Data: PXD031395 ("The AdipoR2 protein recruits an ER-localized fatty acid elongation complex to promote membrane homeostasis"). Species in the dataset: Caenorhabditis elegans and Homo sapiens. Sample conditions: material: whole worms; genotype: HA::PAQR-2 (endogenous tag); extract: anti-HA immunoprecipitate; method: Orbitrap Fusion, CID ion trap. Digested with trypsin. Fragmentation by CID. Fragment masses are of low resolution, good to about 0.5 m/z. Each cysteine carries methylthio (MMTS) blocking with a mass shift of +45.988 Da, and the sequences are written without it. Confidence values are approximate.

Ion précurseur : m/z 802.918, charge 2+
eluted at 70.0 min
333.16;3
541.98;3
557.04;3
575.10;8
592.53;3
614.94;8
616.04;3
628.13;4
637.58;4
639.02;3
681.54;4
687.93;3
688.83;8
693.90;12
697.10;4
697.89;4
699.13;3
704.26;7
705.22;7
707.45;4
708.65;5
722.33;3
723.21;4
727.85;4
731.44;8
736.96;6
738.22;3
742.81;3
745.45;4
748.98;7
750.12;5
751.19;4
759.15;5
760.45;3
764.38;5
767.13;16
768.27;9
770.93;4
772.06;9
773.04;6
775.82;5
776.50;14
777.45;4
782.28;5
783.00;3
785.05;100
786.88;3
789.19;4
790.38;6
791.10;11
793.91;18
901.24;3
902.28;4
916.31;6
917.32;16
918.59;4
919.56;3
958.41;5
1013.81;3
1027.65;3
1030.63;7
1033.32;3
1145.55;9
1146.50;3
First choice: FAIQDINVEELSAR
Confidence: high, 99%
Chemical formula: C70H113N19O24; Monoisotopic mass: 1603.8206 Da; Explained intensity: 15%; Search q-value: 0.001; Precursor neutral mass: 1603.821 Da
Peaks accounted for:
y(3)+	333.16
y(12)++	693.90
y(6)+	704.26
parent-H2O++	793.91
y(8)+	917.32
y(10)+	1145.55
y(10)+ isotope	1146.50